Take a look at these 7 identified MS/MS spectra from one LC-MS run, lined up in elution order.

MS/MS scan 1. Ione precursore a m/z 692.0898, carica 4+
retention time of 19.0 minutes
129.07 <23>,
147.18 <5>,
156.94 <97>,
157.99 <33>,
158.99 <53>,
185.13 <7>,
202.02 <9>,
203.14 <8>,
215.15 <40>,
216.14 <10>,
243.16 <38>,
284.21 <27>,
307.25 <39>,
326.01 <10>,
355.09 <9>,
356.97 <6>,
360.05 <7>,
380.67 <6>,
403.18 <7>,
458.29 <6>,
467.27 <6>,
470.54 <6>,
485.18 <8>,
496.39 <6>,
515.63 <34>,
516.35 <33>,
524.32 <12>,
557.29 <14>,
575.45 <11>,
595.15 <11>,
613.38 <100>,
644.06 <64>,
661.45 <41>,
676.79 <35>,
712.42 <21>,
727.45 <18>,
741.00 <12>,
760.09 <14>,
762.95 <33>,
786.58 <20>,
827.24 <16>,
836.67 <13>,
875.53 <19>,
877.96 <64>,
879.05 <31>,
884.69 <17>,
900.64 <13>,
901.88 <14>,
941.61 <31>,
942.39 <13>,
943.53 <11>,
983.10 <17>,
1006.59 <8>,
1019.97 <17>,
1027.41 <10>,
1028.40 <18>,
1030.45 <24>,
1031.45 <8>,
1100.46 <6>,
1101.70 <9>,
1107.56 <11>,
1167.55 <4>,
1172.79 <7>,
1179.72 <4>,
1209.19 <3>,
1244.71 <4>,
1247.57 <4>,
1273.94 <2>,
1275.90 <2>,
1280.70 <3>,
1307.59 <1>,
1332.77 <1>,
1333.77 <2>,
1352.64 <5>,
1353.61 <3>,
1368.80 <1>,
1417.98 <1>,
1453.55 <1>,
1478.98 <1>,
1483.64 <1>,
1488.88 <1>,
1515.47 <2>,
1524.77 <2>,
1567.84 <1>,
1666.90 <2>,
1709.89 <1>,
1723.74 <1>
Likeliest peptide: NSSAQSTKPEHLSPSSENTAVPPSNAK
Match confidence: firm
Molecular formula: C114H185N35O45 | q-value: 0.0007 | Protein: Adenomatous polyposis coli protein (Apc, Q61315) | Order not shown by the fragments: N1-S2, S3-A4, S6-E10, S13-N18, T19-A20, P23-A26
Assignments:
m/z 613.38: y6
m/z 307.25: y6^2
m/z 515.63: b10^2
m/z 516.35: y5
m/z 941.61: b18^2
m/z 1030.45: b10
m/z 129.07: y1-18
m/z 712.42: y7
m/z 875.53: b17-18^2
m/z 884.69: b17^2 or y26^3
m/z 983.10: b19-18^2
m/z 760.09: y22^3
m/z 557.29: b6-18
m/z 575.45: b11-18^2 or b6
m/z 1027.41: b20^2
m/z 202.02: b2
m/z 1031.45: b10 iso1
m/z 185.13: b2-17
m/z 360.05: b4
m/z 356.97: y7^2
m/z 147.18: y1
m/z 1167.55: b11
m/z 1280.70: b12

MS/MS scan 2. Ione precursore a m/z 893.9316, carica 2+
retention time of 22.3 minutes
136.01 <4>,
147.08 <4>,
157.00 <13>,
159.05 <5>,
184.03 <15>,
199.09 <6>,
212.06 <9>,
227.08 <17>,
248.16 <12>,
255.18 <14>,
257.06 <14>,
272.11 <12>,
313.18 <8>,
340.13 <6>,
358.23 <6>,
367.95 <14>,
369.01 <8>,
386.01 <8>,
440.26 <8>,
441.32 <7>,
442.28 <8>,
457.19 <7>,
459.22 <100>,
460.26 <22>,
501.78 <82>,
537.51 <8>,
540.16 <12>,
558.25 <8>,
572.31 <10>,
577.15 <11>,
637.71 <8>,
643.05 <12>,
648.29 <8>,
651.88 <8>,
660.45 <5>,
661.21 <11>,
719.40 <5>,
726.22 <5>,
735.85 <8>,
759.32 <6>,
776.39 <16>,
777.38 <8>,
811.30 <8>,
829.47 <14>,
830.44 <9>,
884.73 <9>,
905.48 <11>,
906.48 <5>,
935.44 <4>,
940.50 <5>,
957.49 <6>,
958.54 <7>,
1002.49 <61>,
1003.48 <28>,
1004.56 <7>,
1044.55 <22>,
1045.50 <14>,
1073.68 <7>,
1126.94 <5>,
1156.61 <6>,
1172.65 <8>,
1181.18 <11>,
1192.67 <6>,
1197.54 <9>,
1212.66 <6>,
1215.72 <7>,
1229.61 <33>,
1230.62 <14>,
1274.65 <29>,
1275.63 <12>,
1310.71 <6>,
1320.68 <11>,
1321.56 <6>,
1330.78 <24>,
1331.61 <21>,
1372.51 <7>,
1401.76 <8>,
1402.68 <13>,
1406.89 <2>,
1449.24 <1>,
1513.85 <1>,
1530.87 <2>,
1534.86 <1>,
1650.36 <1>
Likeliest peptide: EGAQATGQSQGEALPNTK
Match confidence: firm
Molecular formula: C72H119N23O30 | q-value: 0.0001 | Protein: Armadillo repeat containing, X-linked 4 (Armcx4, E9PWM3) | Order not shown by the fragments: E1-Q4, G11-A13, P15-N16
Assignments:
m/z 459.22: y4
m/z 1229.61: y12
m/z 1330.78: y13
m/z 460.26: y4 iso1
m/z 1044.55: y10
m/z 1331.61: y13 iso1
m/z 1230.62: y12 iso1
m/z 829.47: y8
m/z 1045.50: y10 iso1
m/z 540.16: b6-18
m/z 248.16: y2
m/z 572.31: y5
m/z 884.73: prec-18^2
m/z 1197.54: b13-18
m/z 440.26: b5-17
m/z 442.28: y4-17
m/z 558.25: b6
m/z 1401.76: y14
m/z 1172.65: y11
m/z 958.54: b10
m/z 457.19: b5
m/z 1215.72: b13
m/z 358.23: a4
m/z 1310.71: b14-18
m/z 1212.66: y12-17
m/z 957.49: y9
m/z 726.22: b8-17
m/z 159.05: a2
m/z 147.08: y1

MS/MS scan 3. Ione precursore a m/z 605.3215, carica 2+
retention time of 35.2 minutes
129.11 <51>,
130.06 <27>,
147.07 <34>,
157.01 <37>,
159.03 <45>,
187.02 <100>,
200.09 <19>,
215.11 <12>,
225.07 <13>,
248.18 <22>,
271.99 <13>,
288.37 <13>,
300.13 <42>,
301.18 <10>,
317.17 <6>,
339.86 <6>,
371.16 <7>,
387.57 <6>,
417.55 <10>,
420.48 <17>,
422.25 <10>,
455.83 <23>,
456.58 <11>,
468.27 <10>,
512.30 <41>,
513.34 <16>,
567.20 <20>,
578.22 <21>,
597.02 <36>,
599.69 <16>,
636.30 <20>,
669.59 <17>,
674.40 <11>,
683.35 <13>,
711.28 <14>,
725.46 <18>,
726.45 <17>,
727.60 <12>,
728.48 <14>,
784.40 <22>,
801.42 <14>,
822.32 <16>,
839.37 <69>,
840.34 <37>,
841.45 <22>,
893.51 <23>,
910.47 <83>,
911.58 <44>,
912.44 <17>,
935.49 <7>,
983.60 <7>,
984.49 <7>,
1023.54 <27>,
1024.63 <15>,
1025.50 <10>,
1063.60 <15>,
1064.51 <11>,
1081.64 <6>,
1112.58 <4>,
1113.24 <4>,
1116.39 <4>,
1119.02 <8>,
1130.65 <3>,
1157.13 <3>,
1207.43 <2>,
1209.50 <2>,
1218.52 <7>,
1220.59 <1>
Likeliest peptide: GELANFRFQK
Match confidence: firm
Molecular formula: C55H84N16O15 | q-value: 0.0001 | Order not shown by the fragments: G1-E2
Assignments:
m/z 187.02: b2
m/z 910.47: y7
m/z 839.37: y6
m/z 129.11: y1-18
m/z 159.03: a2
m/z 911.58: y7 iso1
m/z 300.13: b3
m/z 512.30: y8^2
m/z 840.34: y6 iso1
m/z 147.07: y1
m/z 1023.54: y8
m/z 893.51: y7-17
m/z 455.83: y7^2
m/z 578.22: y4
m/z 725.46: y5
m/z 420.48: y6^2
m/z 1063.60: b9
m/z 1024.63: y8 iso1
m/z 271.99: a3
m/z 1064.51: b9 iso1
m/z 422.25: y3
m/z 468.27: b5-17 or b8^2
m/z 935.49: b8
m/z 371.16: b4

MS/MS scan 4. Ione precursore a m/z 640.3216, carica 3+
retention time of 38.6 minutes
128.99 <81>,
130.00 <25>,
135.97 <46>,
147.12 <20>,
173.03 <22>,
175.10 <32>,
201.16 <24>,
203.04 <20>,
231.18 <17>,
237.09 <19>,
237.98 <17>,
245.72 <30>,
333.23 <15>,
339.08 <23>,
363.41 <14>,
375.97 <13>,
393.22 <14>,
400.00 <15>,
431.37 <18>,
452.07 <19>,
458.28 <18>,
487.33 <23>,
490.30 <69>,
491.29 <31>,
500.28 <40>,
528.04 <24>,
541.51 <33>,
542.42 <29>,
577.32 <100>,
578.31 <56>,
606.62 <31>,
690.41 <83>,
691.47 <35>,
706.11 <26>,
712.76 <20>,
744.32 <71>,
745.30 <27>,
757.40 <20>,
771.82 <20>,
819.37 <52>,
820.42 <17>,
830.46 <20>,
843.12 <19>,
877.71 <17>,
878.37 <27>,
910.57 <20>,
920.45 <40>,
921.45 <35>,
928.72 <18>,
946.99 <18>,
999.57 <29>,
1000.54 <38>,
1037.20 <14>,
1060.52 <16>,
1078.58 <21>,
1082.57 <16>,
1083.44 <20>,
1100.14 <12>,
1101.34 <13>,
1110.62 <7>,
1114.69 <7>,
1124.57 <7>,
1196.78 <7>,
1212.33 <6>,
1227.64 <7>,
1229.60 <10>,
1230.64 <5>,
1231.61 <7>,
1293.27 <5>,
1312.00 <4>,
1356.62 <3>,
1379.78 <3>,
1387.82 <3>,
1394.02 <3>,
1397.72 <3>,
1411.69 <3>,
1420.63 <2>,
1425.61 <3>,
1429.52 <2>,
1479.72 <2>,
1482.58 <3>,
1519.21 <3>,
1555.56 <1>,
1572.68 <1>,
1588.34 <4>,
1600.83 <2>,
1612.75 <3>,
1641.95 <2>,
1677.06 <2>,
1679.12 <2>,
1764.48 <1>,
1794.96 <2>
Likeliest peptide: KPGSSASEPSATELSPAFR
Match confidence: firm
Molecular formula: C82H131N23O30 | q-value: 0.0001 | Protein: Proline rich 36 (Prr36, E9PV26) | Order not shown by the fragments: K1-E8, S10-A11, A17-F18
Assignments:
m/z 577.32: y5
m/z 690.41: y6
m/z 744.32: b8
m/z 490.30: y4
m/z 819.37: y7
m/z 920.45: y8
m/z 500.28: b11^2
m/z 691.47: y6 iso1
m/z 175.10: y1
m/z 491.29: y4 iso1
m/z 245.72: y4^2
m/z 999.57: b11
m/z 745.30: b8 iso1
m/z 487.33: y9-18^2
m/z 1078.58: y10
m/z 820.42: y7 iso1
m/z 1082.57: b12-18
m/z 1060.52: y10-18
m/z 393.22: y3
m/z 1229.60: b13
m/z 1230.64: b13 iso1
m/z 1411.69: b15-18

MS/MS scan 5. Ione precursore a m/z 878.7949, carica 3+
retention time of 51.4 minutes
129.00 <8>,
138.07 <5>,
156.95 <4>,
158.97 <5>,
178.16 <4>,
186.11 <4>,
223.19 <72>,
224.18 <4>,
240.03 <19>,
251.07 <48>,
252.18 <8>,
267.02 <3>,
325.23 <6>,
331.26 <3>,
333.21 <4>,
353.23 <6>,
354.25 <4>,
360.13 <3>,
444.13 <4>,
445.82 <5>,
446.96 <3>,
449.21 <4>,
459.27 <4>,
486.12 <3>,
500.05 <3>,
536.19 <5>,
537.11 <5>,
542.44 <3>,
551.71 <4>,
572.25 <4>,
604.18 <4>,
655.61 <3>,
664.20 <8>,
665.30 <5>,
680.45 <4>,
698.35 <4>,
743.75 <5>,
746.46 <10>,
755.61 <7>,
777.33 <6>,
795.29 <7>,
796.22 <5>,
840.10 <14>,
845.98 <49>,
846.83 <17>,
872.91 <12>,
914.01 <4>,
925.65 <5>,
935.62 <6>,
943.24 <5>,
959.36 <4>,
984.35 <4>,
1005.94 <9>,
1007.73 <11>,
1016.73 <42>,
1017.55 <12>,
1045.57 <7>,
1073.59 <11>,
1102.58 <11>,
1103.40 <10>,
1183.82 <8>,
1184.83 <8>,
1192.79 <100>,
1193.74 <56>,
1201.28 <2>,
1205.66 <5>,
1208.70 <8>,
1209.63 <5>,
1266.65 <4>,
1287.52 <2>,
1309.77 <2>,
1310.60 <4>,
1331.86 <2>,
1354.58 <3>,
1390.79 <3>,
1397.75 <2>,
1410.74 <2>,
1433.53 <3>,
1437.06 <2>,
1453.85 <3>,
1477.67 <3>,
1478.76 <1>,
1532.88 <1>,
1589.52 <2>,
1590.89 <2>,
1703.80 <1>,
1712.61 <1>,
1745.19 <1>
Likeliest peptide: HIPAALPVSGTLSSSNPDLLQSHHR
Match confidence: firm
Molecular formula: C114H184N36O36 | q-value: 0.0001 | Protein: Rap guanine nucleotide exchange factor 2 (Rapgef2, Q8CHG7) | Order not shown by the fragments: H1-I2, P3-L6, P7-G10, S15-N16, P17-D18, H23-R25
Assignments:
m/z 1192.79: y23^2
m/z 223.19: a2
m/z 845.98: y15^2
m/z 251.07: b2
m/z 1016.73: y19^2
m/z 1102.58: y9
m/z 1007.73: y19-18^2
m/z 1183.82: y23-18^2
m/z 664.20: y5
m/z 777.33: y6
m/z 536.19: y4
m/z 445.82: y7^2
m/z 449.21: y3
m/z 1390.79: y12
m/z 1477.67: y13
m/z 1331.86: b14
m/z 1590.89: y14
m/z 1478.76: y13 iso1
m/z 1532.88: b16

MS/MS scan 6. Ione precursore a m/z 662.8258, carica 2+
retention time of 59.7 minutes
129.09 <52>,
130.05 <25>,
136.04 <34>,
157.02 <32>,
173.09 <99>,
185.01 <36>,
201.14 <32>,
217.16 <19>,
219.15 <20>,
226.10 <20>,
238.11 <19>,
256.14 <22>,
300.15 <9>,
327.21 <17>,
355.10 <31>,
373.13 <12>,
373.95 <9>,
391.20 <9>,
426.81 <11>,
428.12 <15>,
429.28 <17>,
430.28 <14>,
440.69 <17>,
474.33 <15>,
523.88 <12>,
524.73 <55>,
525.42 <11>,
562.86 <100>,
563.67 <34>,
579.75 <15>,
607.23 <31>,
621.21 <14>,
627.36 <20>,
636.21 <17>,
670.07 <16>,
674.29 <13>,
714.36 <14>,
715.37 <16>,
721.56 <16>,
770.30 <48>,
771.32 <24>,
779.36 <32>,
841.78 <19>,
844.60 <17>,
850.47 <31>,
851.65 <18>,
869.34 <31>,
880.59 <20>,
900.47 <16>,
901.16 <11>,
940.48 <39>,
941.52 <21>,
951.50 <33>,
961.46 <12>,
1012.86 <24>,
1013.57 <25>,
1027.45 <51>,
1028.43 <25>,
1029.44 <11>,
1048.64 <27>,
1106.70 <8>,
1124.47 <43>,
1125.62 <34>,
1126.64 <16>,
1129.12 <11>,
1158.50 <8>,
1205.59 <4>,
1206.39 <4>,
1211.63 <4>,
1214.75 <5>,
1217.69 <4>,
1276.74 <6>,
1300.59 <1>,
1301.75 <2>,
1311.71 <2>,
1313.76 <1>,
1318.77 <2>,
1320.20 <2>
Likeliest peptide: SLPSAVYCIEDK
Match confidence: firm
Molecular formula: C58H93N13O20S | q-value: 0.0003 | Protein: U4/U6.U5 tri-snRNP-associated protein 1 (Sart1, Q9Z315) | Order not shown by the fragments: S1-L2, C8-I9, E10-K12
Assignments:
m/z 562.86: y10^2
m/z 173.09: a2
m/z 129.09: y1-18
m/z 1027.45: y9
m/z 770.30: y6
m/z 1124.47: y10
m/z 940.48: y8
m/z 136.04: imm. Y
m/z 1125.62: y10 iso1
m/z 201.14: b2
m/z 869.34: y7
m/z 607.23: y5
m/z 1028.43: y9 iso1
m/z 771.32: y6 iso1
m/z 941.52: y8 iso1
m/z 428.12: a5
m/z 373.13: y3-18
m/z 391.20: y3

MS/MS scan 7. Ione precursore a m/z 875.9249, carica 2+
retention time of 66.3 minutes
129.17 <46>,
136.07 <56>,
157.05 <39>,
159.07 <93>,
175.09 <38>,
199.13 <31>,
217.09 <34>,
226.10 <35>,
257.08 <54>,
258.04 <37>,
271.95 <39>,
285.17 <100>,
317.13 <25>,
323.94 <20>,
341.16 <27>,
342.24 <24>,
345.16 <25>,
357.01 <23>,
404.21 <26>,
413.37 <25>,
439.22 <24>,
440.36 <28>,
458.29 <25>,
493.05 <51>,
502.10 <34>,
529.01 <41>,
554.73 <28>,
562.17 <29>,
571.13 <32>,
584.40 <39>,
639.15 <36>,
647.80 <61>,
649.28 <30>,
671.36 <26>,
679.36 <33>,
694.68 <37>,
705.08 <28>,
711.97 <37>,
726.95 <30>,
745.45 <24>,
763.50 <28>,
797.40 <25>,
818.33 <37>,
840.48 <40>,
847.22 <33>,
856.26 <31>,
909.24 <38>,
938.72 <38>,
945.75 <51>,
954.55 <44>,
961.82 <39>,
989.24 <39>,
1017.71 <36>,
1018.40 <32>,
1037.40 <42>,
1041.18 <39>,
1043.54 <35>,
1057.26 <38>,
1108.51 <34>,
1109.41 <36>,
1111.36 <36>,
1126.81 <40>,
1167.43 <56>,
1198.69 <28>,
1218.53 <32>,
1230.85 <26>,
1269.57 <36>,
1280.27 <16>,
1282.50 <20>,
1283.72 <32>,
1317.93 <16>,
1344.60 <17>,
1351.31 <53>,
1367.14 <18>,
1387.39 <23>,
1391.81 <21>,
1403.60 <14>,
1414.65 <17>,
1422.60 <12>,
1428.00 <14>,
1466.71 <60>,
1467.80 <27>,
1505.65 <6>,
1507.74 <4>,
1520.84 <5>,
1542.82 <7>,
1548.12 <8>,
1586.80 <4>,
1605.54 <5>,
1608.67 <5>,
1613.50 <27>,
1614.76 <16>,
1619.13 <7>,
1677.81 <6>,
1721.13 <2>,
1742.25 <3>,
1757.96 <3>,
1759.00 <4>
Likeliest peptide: HFGELEIQATWYEK
Match confidence: firm
Molecular formula: C82H115N19O24 | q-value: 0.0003 | Protein: Serine/threonine-protein kinase mTOR (Mtor, Q9JLN9) | Order not shown by the fragments: H1-F2, G3-L5, E6-Q8, A9-W11, Y12-K14
Assignments:
m/z 285.17: b2
m/z 159.07: imm. W
m/z 1466.71: y12
m/z 136.07: imm. Y
m/z 1167.43: y9
m/z 257.08: a2
m/z 129.17: y1-18
m/z 954.55: b8
m/z 584.40: b5
m/z 1467.80: y12 iso1
m/z 797.40: y6
m/z 439.22: y3
m/z 1391.81: y11-18
m/z 1586.80: b13-18

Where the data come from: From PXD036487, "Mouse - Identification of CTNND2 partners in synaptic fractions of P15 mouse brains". The sample was sourced from Mus musculus. Brain subcellular fractionation gave CHAPS-solubilised synaptic membranes; co-IP used anti-CTNND2 or IgG cross-linked to protein G magnetic beads; on-bead trypsin/LysC digestion; C18 StageTip desalting; LC-MS/MS on an Orbitrap Fusion. Conditions of this sample: strain: Swiss; material: brain synaptic membrane fraction; time: postnatal day 15. Protein digestion was performed with trypsin. Which instrument and fragmentation? Orbitrap Fusion and HCD. Fragments were measured at unit resolution, so match them within 0.5 m/z.